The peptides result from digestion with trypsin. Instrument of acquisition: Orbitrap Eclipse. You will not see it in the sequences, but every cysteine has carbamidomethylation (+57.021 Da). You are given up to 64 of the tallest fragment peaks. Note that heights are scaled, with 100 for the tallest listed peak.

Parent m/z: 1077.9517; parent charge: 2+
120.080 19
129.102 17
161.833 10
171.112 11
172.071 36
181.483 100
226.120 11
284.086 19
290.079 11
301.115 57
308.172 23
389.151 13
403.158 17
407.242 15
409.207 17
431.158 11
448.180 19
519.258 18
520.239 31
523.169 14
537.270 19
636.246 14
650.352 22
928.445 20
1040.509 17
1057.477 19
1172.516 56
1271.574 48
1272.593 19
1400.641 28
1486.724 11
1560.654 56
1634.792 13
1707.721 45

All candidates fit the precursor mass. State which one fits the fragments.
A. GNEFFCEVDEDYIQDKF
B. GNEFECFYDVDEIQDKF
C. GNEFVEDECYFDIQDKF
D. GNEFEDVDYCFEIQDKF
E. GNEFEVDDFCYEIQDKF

A, i.e. GNEFFCEVDEDYIQDKF.

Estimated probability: 99%
Annotated peaks: 409.207: y3 | 537.270: y4 | 650.352: y5 | 928.445: y7 | 1057.477: y8 | 1172.516: y9 | 1271.574: y10 | 1400.641: y11 | 1560.654: y12 | 1707.721: y13 | 172.071: b2 | 301.115: b3 | 448.180: b4 | 519.258: y4-H2O | 520.239: y4-NH3 | 284.086: b3-NH3 | 431.158: b4-NH3 | 290.079: CE internal | 389.151: CEV internal | 523.169: DEDY internal | 120.080: F immonium